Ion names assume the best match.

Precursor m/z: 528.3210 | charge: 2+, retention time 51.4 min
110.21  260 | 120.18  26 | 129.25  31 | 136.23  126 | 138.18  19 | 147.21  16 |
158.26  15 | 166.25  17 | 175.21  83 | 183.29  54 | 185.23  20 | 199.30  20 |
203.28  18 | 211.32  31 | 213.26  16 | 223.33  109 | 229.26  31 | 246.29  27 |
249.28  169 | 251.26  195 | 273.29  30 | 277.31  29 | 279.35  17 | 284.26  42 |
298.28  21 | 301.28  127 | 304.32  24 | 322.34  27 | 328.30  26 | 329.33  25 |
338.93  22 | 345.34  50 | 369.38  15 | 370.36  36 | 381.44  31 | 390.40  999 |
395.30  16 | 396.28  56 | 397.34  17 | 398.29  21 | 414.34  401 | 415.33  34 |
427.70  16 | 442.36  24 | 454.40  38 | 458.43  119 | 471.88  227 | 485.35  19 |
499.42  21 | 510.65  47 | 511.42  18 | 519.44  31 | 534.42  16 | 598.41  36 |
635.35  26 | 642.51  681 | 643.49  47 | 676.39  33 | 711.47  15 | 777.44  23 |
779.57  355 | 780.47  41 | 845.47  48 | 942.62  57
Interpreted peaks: 175.21 = y1 +R; 246.29 = y2 +A; 345.34 = y3 +V; 458.43 = y4 +L; 642.51 = y6 +LA; 779.57 = y7 +H; 390.40 = y7^2; 942.62 = y8 +Y; 471.88 = y8^2; 277.31 = b2 +IY; 414.34 = b3 +H; 598.41 = b5 +LA; 711.47 = b6 +L; 229.26 = y2-NH3; 328.30 = y3-NH3; 396.28 = b3-H2O; 249.28 = a2; 499.42 = a4; 519.44 = p-H2O^2; 110.21 = imm. H; 136.23 = imm. Y; 397.34 = b3-H2O M+1; 415.33 = b3 M+1; 643.49 = y6 M+1; 780.47 = y7 M+1
Candidate sequences:
1. IYHLALVAR | 99%
Elemental formula: C50H82N14O11
Bond coverage: 7 of 8
Protein: Putative endodeoxyribonuclease (SPN3US_0206, G5DEU9)
Position in protein: 204-212
Organism: Salmonella phage
Residues the ladder does not order: L4-A5

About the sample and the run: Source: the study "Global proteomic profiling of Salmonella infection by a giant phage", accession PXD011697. The biological source of the sample is Salmonella phage SPN3US. Digestion of the proteins employed trypsin. Instrument | Orbitrap Fusion Lumos. The fragment scans are low resolution (about ±0.5 m/z).